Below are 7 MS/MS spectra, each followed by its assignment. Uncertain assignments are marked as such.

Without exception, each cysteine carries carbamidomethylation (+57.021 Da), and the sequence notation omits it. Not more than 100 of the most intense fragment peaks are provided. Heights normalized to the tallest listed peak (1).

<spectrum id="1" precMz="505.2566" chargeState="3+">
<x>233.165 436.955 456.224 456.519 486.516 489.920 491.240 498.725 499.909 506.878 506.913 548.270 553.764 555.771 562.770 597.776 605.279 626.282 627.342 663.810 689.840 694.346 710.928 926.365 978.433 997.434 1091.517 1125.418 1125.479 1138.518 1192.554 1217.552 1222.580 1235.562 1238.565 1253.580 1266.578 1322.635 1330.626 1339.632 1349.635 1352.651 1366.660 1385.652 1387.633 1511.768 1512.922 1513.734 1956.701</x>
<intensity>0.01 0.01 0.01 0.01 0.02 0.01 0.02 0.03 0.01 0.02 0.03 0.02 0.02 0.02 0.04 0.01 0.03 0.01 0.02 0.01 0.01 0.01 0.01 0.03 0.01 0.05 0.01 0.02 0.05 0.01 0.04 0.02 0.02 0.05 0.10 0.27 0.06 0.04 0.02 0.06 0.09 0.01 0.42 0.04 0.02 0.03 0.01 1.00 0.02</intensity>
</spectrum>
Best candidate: no peptide assigned
Observed mass: 1512.748 Da

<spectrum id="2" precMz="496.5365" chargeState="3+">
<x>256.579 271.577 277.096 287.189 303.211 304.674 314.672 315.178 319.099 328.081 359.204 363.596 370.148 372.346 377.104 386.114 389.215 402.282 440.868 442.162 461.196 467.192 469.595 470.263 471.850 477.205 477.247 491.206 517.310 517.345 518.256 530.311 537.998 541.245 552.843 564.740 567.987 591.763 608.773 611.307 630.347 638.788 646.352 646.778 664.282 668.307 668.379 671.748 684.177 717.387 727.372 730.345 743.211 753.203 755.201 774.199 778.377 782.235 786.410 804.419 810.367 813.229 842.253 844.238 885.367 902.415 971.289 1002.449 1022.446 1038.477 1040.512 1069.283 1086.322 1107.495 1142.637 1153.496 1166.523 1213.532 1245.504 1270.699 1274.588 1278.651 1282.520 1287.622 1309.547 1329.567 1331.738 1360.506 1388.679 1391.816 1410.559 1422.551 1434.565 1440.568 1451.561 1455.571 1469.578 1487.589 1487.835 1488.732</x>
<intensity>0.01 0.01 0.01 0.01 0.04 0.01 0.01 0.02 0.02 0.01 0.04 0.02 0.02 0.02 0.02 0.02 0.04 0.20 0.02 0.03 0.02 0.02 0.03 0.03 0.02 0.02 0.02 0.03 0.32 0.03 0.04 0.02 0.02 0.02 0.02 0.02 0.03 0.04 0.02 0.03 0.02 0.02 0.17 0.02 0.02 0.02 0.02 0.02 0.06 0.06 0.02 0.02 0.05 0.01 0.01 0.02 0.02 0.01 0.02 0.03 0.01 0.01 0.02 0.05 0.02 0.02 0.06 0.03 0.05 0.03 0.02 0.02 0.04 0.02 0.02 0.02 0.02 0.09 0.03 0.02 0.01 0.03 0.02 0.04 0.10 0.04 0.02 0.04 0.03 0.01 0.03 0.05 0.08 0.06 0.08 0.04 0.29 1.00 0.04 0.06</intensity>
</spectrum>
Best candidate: CDSSPDSAEDVRK + a sodium ion in place of a proton (+21.982 Da) (site open)
Estimated probability: 0.90
Observed mass: 1486.588 Da
Labelled peaks: 1487.59 precursor+ | 517.31 y4+ | 402.28 y3+ | 646.35 y5+ | 1309.55 y12-H2O+ | 717.39 y6+ | 971.29 b9+ | 359.20 y6++ | 303.21 y2+ | 1086.32 b10+ | 804.42 y7+ | 1038.48 y9+ | 664.28 y12++ | 1107.50 y10-H2O+ | 786.41 y7-H2O+ | 842.25 b8+ | 753.20 b7-H2O+ | 314.67 y5-H2O++

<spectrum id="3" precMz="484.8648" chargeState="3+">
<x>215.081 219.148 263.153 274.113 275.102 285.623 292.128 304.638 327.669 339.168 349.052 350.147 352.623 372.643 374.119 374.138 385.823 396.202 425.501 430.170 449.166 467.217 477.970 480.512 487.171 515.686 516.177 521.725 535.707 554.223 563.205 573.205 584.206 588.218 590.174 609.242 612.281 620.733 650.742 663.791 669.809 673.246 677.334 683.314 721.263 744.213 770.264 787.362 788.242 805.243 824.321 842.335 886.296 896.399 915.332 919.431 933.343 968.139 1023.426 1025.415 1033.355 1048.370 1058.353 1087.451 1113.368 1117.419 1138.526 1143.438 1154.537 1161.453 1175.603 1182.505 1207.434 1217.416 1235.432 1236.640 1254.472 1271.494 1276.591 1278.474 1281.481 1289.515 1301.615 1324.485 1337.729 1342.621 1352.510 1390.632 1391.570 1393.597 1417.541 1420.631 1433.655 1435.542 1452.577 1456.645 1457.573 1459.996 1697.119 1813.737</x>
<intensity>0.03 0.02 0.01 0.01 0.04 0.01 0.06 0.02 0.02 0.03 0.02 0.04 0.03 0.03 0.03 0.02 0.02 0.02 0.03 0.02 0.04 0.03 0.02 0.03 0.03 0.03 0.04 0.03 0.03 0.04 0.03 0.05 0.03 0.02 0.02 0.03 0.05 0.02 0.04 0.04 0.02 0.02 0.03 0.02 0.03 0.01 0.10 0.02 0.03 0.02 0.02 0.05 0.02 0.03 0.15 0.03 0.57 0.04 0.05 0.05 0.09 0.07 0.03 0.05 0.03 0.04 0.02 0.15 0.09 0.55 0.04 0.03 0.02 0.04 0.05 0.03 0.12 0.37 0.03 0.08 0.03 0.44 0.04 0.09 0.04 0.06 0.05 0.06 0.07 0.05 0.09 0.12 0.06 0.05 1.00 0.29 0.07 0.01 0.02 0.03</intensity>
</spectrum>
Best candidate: YQIDPDACFSAK, carrying a calcium ion in place of two protons (+37.947 Da) at an undetermined site
Estimated probability: 0.90
Observed mass: 1451.573 Da
Labelled peaks: 1452.58 precursor+ | 933.34 y8+ | 1161.45 y10+ | 1289.52 y11+ | 1271.49 y11-H2O+ | 915.33 y8-H2O+ | 1143.44 y10-H2O+ | 770.26 b6+ | 1048.37 y9+ | 292.13 b2+ | 1235.43 b10+ | 612.28 y5+ | 275.10 b2-NH3+ | 516.18 y9-NH3++ | 1217.42 b10-H2O+ | 515.69 y9-H2O++ | 683.31 y6+ | 1207.43 a10+

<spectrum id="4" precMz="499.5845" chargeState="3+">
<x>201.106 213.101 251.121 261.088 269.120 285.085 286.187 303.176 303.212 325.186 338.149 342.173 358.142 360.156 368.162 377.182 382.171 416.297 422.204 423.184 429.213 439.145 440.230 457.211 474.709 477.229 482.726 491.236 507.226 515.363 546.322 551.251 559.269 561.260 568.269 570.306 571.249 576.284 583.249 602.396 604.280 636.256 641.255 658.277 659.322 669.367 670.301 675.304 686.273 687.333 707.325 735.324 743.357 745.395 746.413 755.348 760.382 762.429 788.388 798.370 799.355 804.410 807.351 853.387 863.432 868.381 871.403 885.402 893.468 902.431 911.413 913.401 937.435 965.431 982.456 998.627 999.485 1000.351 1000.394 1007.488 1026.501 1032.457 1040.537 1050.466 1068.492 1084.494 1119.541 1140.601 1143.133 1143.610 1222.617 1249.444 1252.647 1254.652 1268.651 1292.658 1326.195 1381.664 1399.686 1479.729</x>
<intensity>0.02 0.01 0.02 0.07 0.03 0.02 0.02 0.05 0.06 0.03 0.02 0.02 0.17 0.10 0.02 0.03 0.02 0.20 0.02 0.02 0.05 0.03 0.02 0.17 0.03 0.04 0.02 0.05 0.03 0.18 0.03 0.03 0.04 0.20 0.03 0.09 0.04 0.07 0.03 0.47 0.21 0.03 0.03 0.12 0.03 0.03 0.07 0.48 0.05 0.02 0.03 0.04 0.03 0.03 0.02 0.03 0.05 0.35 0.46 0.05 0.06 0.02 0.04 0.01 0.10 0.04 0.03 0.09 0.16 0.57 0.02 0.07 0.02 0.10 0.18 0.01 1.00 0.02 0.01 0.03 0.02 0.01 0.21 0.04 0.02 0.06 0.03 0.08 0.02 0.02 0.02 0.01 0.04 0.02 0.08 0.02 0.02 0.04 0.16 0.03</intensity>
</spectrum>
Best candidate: PMEVFMCSVLKR
Estimated probability: 0.99
Theoretical neutral mass: 1495.7349 Da | Observed mass: 1495.732 Da
Labelled peaks: 602.40 y5+ | 762.43 y6+ | 604.28 b5+ | 1040.54 y8+ | 416.30 y3+ | 515.36 y4+ | 358.14 b3+ | 457.21 b4+ | 1399.69 y11+ | 893.47 y7+ | 360.16 internal MEV | 570.31 y9++ | 1268.65 y10+ | 576.28 a5+ | 303.21 y2+ | 429.21 a4+ | 735.32 b6+ | 1381.66 y11-H2O+ | 745.40 y6-NH3+ | 707.33 a6+ | 439.15 internal FMC | 507.23 internal MEVF | 286.19 y2-NH3+ | 201.11 a2+

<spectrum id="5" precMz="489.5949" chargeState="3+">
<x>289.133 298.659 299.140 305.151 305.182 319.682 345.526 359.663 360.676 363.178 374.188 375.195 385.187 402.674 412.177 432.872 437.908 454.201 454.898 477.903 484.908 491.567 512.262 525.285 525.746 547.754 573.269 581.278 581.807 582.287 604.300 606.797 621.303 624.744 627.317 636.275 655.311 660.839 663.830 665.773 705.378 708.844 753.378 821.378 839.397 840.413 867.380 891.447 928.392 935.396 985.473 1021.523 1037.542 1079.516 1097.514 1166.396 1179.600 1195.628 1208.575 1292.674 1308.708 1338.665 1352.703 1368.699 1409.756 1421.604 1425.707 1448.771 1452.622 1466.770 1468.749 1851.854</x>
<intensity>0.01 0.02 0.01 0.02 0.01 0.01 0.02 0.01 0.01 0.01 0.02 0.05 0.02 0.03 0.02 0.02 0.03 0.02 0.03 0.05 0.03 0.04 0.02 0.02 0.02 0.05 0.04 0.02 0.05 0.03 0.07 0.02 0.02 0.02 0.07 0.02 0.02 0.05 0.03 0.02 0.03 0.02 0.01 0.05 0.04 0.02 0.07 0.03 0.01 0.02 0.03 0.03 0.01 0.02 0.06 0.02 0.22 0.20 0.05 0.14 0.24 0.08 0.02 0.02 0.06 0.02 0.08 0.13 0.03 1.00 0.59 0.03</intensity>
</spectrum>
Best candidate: GTIEILSDVQLIK + a calcium ion in place of two protons (+37.947 Da) (site open)
Estimated probability: 0.30
Observed mass: 1465.763 Da
Labelled peaks: 1466.77 precursor+ | 1308.71 y11+ | 1195.63 y10+ | 867.38 b8+ | 1409.76 y12+ | 705.38 y12++ | 840.41 y7+ | 525.29 y9-NH3++ | 753.38 y6+

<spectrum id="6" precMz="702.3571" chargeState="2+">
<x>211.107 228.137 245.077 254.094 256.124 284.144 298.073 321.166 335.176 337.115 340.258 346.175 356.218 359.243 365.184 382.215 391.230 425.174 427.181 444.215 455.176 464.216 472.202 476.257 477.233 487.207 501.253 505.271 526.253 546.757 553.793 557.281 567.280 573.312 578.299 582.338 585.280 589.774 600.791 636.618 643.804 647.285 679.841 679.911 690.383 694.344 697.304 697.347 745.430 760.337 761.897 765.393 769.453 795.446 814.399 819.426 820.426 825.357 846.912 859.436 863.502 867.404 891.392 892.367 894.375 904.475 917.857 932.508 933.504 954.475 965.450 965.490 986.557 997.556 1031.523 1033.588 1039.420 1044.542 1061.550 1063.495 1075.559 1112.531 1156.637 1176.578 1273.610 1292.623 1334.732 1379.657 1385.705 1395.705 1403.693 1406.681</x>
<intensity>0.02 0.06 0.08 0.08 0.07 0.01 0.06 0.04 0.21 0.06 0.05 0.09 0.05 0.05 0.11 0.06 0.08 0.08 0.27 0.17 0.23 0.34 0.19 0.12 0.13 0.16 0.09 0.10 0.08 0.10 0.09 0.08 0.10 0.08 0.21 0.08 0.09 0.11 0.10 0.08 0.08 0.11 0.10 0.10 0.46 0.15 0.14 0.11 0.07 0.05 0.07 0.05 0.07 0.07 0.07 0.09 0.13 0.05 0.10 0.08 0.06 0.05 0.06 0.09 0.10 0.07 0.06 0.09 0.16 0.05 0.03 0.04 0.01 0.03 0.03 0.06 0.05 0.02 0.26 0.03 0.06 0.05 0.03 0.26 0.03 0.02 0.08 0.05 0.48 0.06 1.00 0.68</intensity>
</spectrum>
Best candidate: LNDELEIIEGMK
Estimated probability: 0.99
Theoretical neutral mass: 1402.7014 Da | Observed mass: 1402.700 Da
Labelled peaks: 690.38 y6+ | 464.22 y4+ | 1176.58 y10+ | 1061.55 y9+ | 455.18 b4-NH3+ | 335.18 y3+ | 472.20 b4+ | 697.30 b6-NH3+ | 567.28 b5-H2O+ | 585.28 b5+ | 819.43 y7+ | 932.51 y8+ | 228.14 b2+ | 356.22 internal LEI | 211.11 b2-NH3+

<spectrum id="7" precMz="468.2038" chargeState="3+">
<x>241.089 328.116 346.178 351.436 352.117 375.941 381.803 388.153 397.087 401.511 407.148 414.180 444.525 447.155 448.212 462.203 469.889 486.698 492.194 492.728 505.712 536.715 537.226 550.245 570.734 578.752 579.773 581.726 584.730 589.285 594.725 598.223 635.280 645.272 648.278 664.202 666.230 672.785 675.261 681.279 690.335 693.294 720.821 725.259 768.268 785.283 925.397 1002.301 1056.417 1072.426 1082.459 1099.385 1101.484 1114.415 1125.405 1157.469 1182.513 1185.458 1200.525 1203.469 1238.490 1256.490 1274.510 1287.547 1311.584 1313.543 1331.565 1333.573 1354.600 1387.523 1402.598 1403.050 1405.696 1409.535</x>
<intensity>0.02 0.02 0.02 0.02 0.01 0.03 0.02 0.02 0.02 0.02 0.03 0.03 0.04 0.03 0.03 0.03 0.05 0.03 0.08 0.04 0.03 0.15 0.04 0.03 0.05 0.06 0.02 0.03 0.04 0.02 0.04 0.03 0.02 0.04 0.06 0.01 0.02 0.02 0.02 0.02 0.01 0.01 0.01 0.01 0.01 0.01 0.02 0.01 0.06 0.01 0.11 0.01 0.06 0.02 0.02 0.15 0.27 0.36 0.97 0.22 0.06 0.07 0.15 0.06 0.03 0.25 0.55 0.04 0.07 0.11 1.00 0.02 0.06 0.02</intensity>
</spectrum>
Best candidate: AMTDLQNMLEAK + a calcium ion in place of two protons (+37.947 Da) (site open)
Estimated probability: 0.75
Observed mass: 1401.590 Da
Labelled peaks: 1402.60 precursor+ | 1200.53 y10+ | 1331.57 y11+ | 1185.46 b10+ | 1182.51 y10-H2O+ | 1313.54 y11-H2O+ | 1157.47 a10+ | 1082.46 y9-NH3+ | 1256.49 b11+ | 1238.49 b11-H2O+ | 492.73 y8++ | 444.53 y11+++ | 462.20 precursor-H2O+++ | 550.25 y9++ | 352.12 internal LE(ca)A

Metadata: Sample source (organism): Homo sapiens. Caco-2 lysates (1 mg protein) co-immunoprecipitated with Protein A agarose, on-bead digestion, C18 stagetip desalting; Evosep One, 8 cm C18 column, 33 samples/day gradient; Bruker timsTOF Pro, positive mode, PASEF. Cleaved with trypsin. Fragment peaks have been charge-reduced to 1+ wherever their charge could be determined.